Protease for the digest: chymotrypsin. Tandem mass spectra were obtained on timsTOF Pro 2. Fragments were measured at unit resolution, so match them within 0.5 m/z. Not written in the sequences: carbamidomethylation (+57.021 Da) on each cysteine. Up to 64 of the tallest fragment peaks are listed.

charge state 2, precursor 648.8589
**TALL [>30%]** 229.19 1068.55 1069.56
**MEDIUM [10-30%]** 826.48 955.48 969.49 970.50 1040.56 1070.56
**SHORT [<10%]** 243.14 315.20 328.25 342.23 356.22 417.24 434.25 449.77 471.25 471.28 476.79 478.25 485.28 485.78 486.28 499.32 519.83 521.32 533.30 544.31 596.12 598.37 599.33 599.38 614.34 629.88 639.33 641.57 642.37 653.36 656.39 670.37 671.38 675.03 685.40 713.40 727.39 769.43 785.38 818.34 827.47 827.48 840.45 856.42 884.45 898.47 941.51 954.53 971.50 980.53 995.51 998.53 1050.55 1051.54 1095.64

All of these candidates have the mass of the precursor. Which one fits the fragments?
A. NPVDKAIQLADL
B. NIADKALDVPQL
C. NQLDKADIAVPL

Best fit: C
Matched b and y ions: 1 for A, 4 for B and 16 for C.

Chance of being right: 0.99
Peak assignments:
y2	229.19
b2	243.14
b3	356.22
b4	471.25
b5	599.33
b6-NH3	653.36
b6	670.37
b6+i	671.38
b7	785.38
y8	826.48
y8+i	827.47
b8	898.47
b9	969.49
b9+i	970.50
a10	1040.56
b10-H2O	1050.55
b10-NH3	1051.54
b10	1068.55
b10+i	1069.56